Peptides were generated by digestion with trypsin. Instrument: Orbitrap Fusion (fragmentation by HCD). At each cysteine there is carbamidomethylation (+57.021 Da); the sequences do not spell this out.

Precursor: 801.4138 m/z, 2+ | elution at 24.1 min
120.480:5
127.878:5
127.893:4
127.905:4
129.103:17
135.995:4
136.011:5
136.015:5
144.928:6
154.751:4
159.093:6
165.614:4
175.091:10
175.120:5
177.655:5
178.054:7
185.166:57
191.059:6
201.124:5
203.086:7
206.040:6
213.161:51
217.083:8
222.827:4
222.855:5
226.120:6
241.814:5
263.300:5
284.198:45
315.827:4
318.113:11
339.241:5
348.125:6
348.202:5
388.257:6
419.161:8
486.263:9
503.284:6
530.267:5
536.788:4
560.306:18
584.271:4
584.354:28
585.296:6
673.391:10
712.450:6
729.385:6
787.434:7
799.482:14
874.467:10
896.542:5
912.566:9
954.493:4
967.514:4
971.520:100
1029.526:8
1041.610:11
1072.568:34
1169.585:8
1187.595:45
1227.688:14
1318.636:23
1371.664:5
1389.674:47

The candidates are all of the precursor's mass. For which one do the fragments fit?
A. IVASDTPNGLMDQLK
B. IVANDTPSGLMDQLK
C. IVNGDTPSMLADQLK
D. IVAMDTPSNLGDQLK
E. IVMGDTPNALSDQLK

Candidate D: IVAMDTPSNLGDQLK. b and y ions matched in the spectrum: 7 for A, 6 for B, 4 for C, 16 for D and 4 for E.

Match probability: 0.99
Fragment assignments:
971.520,y9
185.166,a2
213.161,b2
1389.674,y13
284.198,b3
1187.595,y11
1072.568,y10
1318.636,y12
560.306,y5
129.103,y1-H2O
318.113,AMD internal
673.391,y6
175.091,AM-CO internal
874.467,y8
486.263,y9(2+)
419.161,AMDT internal
1169.585,y11-H2O
217.083,DT internal
203.086,AM internal
787.434,y7
348.125,MDT internal
503.284,y4
388.257,y3
585.296,y11-H2O(2+)
1371.664,y13-H2O
530.267,b5
584.271,PSNLGD internal
954.493,y9-NH3
536.788,y10(2+)
Likely interfering peptide: TNKTDEEGNAIWELSKPIQAR/3 at m/z 800.74, with y1 175.120, y5 584.354, y6 712.450, y7 799.482, y8 912.566, y9 1041.610, y10 1227.688